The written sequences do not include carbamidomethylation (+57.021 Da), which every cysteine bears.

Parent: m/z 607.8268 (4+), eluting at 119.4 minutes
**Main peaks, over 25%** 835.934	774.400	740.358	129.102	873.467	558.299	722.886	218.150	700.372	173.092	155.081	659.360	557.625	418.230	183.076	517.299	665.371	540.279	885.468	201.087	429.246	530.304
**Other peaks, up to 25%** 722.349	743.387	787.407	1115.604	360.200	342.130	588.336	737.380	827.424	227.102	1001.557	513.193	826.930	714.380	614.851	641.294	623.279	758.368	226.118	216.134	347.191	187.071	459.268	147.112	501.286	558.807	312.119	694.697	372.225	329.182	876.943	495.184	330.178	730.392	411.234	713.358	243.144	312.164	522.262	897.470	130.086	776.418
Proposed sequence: RVVVSKDDTVIVDGGGTAEAVANR - 60%
What each peak is:
- 659.360: y6
- 885.468: b18++
- 530.304: y5
- 360.200: y3
- 459.268: y4
- 330.178: y6++
- 730.392: y7
- 713.358: y7-NH3
Probable co-eluting peptide: EAEGGSKVPEDTLNKVDAAVAEAK, 4+, precursor 607.81. Ions: y1 147.112, b2 201.087, y2 218.150, y3 347.191, y4 418.230, y5 517.299, y6 588.336, b8 758.368, y8 774.400, y9 873.467, y11 1115.604

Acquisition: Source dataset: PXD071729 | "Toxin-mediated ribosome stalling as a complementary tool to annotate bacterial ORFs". The biological source of the sample is Mycobacterium tuberculosis H37Rv. Peptides were produced with trypsin as the protease. Data acquired on Orbitrap Eclipse.